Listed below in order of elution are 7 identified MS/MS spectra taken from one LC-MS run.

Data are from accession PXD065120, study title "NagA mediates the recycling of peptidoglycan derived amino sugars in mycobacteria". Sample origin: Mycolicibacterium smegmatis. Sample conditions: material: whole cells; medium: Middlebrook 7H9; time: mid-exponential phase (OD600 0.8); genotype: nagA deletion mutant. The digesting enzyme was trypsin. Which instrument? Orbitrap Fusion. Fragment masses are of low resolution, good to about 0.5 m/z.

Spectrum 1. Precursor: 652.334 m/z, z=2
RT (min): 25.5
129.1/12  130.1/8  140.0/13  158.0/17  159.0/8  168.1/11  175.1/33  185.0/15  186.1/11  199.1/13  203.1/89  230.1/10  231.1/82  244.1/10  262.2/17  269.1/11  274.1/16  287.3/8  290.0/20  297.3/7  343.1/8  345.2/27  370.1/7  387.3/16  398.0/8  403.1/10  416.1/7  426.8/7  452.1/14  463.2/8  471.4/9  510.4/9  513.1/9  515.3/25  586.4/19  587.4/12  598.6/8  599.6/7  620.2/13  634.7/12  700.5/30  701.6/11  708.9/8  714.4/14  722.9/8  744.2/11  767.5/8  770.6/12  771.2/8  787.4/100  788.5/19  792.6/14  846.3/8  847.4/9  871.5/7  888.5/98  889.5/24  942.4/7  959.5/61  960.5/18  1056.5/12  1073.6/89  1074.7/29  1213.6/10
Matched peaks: 158.0 -> y1-NH3; 175.1 -> y1; 203.1 -> a2; 231.1 -> b2; 274.1 -> y2; 345.2 -> b3; 370.1 -> y3-NH3; 387.3 -> y3; 416.1 -> b4; 471.4 -> y9-H2O^2+; 515.3 -> y4; 586.4 -> y5; 700.5 -> y6; 701.6 -> y6 isotope; 771.2 -> b8-H2O; 787.4 -> y7; 788.5 -> y7 isotope; 871.5 -> y8-NH3; 888.5 -> y8; 889.5 -> y8 isotope; 942.4 -> y9-NH3; 959.5 -> y9; 960.5 -> y9 isotope; 1056.5 -> y10-NH3; 1073.6 -> y10; 1074.7 -> y10 isotope
ID: TENATSNAQLVR
Conf.: secure, 99%
Competing matches: n/a
Chemical formula: C52H90N18O21
Matched intensity: 68%

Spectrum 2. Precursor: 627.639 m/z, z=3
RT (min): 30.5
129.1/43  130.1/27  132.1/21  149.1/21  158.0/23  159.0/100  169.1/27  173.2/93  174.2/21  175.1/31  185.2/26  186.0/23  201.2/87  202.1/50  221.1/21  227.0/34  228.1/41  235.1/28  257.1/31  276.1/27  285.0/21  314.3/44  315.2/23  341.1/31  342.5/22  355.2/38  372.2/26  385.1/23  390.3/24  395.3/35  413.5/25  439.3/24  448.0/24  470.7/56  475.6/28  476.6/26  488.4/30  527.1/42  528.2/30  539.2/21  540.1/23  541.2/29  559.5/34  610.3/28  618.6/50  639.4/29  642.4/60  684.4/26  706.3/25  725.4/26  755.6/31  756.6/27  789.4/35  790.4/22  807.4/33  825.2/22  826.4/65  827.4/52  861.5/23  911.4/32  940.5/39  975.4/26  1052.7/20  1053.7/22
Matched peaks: 129.1 -> y1-H2O; 159.0 -> W immonium; 173.2 -> a2; 201.2 -> b2; 355.2 -> y3; 488.4 -> y8^2+; 639.4 -> b5; 642.4 -> y6; 789.4 -> y7; 790.4 -> y7 isotope; 807.4 -> b7; 975.4 -> y8
ID: VTM[+15.9949]KYPAVWM[+15.9949]TGEHAK
Conf.: secure, 99%
Competing matches: n/a
Chemical formula: C84H129N21O24S2
Matched intensity: 28%
Protein's organism: Mycolicibacterium smegmatis

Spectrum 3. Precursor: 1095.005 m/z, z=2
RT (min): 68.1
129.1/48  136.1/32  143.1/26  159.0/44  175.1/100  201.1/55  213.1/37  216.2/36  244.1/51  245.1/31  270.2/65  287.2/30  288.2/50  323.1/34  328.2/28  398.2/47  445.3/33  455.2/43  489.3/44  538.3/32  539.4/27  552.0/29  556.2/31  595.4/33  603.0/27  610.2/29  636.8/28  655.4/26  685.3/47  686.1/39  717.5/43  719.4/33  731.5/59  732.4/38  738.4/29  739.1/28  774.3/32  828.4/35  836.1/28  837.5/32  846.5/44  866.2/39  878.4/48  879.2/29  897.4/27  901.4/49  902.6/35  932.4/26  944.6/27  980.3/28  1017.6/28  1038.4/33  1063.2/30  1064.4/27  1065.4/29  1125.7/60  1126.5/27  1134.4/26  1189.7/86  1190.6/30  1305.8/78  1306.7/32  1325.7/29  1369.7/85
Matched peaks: 175.1 -> y1; 201.1 -> b2; 270.2 -> y2-H2O; 288.2 -> y2; 595.4 -> y10^2+; 610.2 -> b7-H2O; 717.5 -> y12^2+; 731.5 -> y6; 738.4 -> b8-H2O; 846.5 -> y7; 944.6 -> y17^2+; 1189.7 -> y10; 1190.6 -> y10 isotope; 1325.7 -> b13-H2O
ID: EATGPDGQPM[+15.9949]PM[+15.9949]VDNVMVLR
Conf.: probable, 90%
Competing matches: n/a
Chemical formula: C90H149N25O32S3
Matched intensity: 27%
Protein's organism: Mycolicibacterium smegmatis

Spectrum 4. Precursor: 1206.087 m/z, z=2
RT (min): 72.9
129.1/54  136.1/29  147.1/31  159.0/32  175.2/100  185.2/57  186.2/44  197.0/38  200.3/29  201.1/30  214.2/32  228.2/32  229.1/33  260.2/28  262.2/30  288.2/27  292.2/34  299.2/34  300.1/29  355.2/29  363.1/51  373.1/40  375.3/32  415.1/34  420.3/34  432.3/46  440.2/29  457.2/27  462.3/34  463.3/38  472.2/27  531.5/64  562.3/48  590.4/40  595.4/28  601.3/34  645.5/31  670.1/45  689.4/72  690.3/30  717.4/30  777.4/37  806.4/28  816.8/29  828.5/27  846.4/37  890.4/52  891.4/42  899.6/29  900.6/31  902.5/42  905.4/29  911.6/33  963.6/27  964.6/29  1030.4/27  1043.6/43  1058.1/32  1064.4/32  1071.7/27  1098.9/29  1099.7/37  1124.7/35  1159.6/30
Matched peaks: 136.1 -> Y immonium; 175.2 -> y1; 292.2 -> b2; 420.3 -> b4; 531.5 -> y4; 590.4 -> b6; 689.4 -> b7; 690.3 -> b7 isotope; 717.4 -> y6; 828.5 -> y7-NH3; 902.5 -> y8; 911.6 -> y16^2+; 1030.4 -> y9; 1159.6 -> y10
ID: KYGAAVVVMAFDEQGQADNLER
Conf.: probable, 90%
Competing matches: n/a
Chemical formula: C104H163N29O35S
Matched intensity: 25%
Protein's organism: Mycolicibacterium smegmatis

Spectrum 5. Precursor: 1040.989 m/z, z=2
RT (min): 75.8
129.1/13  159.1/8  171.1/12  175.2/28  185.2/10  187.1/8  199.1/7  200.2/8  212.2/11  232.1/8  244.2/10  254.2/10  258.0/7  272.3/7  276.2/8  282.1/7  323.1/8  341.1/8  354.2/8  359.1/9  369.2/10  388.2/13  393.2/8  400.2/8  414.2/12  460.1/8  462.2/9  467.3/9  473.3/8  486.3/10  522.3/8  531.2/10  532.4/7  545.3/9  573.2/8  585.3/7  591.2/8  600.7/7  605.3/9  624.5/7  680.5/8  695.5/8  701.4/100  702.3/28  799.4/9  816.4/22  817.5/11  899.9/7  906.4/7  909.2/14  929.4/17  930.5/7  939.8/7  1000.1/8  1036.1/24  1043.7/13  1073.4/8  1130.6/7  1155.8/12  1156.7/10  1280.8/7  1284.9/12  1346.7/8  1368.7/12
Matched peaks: 171.1 -> b2-H2O; 175.2 -> y1; 258.0 -> b3-H2O; 276.2 -> b3; 388.2 -> y3-NH3; 460.1 -> b5-H2O; 591.2 -> b6-H2O; 701.4 -> y6; 702.3 -> y6 isotope; 799.4 -> y7-NH3; 816.4 -> y7; 817.5 -> y7 isotope; 929.4 -> y8; 930.5 -> y8 isotope; 1155.8 -> y10; 1156.7 -> y10 isotope; 1284.9 -> y11
ID: STSSDMTSEILLDPAQTER
Conf.: probable, 90%
Competing matches: n/a
Chemical formula: C84H141N23O36S
Matched intensity: 43%

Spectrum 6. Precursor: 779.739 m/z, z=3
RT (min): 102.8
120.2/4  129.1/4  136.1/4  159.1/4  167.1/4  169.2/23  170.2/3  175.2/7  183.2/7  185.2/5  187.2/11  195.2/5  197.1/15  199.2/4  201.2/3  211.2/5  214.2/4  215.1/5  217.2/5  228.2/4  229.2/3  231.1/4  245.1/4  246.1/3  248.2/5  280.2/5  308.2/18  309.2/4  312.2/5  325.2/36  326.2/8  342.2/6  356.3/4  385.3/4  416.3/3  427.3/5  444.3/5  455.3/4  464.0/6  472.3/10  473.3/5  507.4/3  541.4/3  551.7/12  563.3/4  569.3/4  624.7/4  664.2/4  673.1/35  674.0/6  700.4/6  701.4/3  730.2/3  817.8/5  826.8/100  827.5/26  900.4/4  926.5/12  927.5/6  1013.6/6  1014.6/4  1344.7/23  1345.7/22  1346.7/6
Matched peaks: 120.2 -> F immonium; 175.2 -> y1; 187.2 -> a2; 197.1 -> b2-H2O; 215.1 -> b2; 228.2 -> y2-H2O; 312.2 -> b3; 416.3 -> y4; 507.4 -> y9^2+; 551.7 -> y15^3+; 563.3 -> y5; 673.1 -> y12^2+; 700.4 -> y6; 701.4 -> y6 isotope; 826.8 -> y15^2+; 926.5 -> y8; 927.5 -> y8 isotope; 1344.7 -> y12; 1345.7 -> y12 isotope
ID: DVPVQFPPIPSFSPEHFAVAR
Conf.: secure, 99%
Competing matches: n/a
Chemical formula: C111H161N27O29
Matched intensity: 49%
Protein's organism: Mycolicibacterium smegmatis

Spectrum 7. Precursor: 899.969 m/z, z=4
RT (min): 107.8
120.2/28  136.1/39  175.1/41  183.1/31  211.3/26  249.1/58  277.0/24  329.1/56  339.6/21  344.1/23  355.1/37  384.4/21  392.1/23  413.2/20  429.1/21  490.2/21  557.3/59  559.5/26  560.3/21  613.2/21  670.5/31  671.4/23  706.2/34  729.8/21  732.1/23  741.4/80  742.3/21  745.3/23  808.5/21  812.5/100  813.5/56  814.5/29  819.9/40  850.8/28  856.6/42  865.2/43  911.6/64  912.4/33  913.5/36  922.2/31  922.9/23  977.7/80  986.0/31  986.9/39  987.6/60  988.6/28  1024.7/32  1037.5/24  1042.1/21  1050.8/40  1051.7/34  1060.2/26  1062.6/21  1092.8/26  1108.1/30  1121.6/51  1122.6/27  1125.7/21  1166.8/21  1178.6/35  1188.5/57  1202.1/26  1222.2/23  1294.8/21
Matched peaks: 120.2 -> F immonium; 136.1 -> Y immonium; 175.1 -> y1; 249.1 -> b2-NH3; 329.1 -> y3; 429.1 -> b3; 557.3 -> y5; 670.5 -> y6; 741.4 -> y7; 742.3 -> y7 isotope; 808.5 -> b14^2+; 812.5 -> y8; 813.5 -> y8 isotope; 911.6 -> y9; 986.0 -> b17^2+; 1024.7 -> y10; 1121.6 -> y11; 1122.6 -> y11 isotope; 1166.8 -> b20^2+; 1178.6 -> y12
ID: QHYAEHADKPFFGSLLEFITSGPLVAAIVEGPR
Conf.: secure, 99%
Competing matches: n/a
Chemical formula: C167H250N42O47
Matched intensity: 40%
Protein's organism: Mycolicibacterium smegmatis